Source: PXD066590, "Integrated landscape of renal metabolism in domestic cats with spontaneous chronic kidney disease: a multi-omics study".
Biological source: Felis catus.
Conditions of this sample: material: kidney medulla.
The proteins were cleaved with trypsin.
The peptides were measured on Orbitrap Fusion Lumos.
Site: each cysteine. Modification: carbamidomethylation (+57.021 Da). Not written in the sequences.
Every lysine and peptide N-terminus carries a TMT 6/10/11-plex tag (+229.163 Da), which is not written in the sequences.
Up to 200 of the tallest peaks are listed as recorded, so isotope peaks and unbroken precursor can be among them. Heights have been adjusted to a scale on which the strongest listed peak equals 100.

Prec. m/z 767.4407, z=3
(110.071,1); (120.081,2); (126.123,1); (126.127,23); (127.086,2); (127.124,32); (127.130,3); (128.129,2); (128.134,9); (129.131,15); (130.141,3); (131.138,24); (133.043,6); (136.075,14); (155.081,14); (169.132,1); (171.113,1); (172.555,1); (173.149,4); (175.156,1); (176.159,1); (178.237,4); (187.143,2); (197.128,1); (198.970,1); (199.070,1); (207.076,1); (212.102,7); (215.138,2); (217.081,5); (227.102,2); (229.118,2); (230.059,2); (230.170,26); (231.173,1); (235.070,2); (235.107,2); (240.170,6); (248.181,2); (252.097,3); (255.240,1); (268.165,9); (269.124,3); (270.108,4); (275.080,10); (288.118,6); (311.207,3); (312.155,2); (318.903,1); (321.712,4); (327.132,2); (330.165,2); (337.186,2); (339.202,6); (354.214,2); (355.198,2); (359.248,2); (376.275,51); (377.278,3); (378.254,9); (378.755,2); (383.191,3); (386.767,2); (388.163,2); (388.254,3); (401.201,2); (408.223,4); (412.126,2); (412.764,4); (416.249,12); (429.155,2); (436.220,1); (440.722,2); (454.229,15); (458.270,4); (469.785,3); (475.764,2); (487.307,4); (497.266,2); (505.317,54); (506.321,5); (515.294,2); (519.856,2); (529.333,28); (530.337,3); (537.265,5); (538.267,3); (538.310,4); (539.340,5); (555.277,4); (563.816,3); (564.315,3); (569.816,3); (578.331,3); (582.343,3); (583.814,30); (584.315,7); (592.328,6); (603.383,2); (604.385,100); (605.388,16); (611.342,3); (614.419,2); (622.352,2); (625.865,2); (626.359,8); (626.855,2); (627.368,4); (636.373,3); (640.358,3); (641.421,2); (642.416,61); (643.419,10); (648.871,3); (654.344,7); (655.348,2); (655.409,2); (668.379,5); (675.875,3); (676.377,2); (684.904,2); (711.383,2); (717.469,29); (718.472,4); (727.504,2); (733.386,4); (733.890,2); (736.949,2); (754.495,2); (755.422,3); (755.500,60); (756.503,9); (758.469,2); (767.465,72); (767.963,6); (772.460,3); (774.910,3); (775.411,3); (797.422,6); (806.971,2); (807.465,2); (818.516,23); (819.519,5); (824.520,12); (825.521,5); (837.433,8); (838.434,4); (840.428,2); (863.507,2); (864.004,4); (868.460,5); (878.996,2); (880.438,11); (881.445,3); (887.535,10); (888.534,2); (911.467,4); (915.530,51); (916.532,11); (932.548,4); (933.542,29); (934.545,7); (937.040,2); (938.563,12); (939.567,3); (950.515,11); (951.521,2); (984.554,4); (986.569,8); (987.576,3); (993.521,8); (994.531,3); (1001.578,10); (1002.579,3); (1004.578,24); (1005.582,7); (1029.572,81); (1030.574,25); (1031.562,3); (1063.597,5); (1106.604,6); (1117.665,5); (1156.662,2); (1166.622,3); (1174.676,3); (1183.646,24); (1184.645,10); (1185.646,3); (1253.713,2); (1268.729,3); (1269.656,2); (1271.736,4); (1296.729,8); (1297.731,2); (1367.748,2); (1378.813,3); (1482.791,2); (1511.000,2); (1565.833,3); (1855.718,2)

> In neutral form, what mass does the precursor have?
Result 2299.300 Da; calc: (m/z − 1.00728) × 3.

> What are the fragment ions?
y(1) +K 376.275; y(2) +E 505.317; y(3) +V 604.385; y(4) +I 717.469; y(5) +T 818.516; y(6) +D 933.542; y(7) +A 1004.578; y(8) +L 1117.665; y(9) +G 1174.676; y(10) +P 1271.736; y(10)^2+ 636.373; b(1) +W 416.249; b(2) +L 529.333; b(3) +L 642.416; b(4) +L 755.500; b(5) +C 915.530; b(6) +N 1029.572; b(8) +PG 1183.646; b(9) +L 1296.729; b(11) +AD 1482.791; y(1)-NH3 359.248; y(2)-H2O 487.307; y(6)-H2O^2+ 458.270; y(7)-H2O 986.569; b(8)-NH3 1166.622; b(12)-H2O 1565.833; a(1) 388.254; a(3) 614.419; a(4) 727.504; a(5) 887.535; a(6) 1001.578; a(9) 1268.729; PG-CO internal 127.086; PG internal 155.081; GL internal 171.113; TI-CO internal 187.143; TI-H2O internal 197.128; DT-H2O internal 199.070; NP internal 212.102; TI internal 215.138; DT internal 217.081; VE internal 229.118; PGL internal 268.165; NPG internal 269.124; ADT-H2O internal 270.108; CN internal 275.080; ADT internal 288.118; DTI-H2O internal 312.155; DTI internal 330.165; PGLA internal 339.202; LCN internal 388.163; LADT internal 401.201; CNPG internal 429.155; PGLAD internal 454.229; PGLADT internal 555.277; imm. C(cam) 133.043; tag ion 230.170; reporter ion 126.123; reporter ion 126.127; reporter ion 127.124; reporter ion 127.130; reporter ion 128.129; reporter ion 128.134; reporter ion 129.131; reporter ion 130.141; reporter ion 131.138; tag ion isotope 231.173; y(1) isotope 377.278; y(2) isotope 506.321; b(2) isotope 530.337; y(3) isotope 605.388; b(3) isotope 643.419; y(4) isotope 718.472; b(4) isotope 756.503; y(5) isotope 819.519; a(5) isotope 888.534; b(5) isotope 916.532; y(6) isotope 934.545; y(7)-H2O isotope 987.576; a(6) isotope 1002.579; y(7) isotope 1005.582; b(6) isotope 1030.574; b(8) isotope 1184.645; b(8) 2nd isotope 1185.646; b(9) isotope 1297.731

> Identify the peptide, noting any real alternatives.
1. WLLLCNPGLADTIVEK [99%]

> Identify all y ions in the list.
y1, y2, y3, y4, y5, y6, y7, y8, y9 and y10.

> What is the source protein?
Alpha-1,4 glucan phosphorylase (PYGL, A0ABI7VWS2), residues 522 to 537.

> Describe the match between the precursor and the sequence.
The m/z should be 767.4411 in theory, so the error is -0.6 ppm.

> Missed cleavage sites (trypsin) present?
None were missed.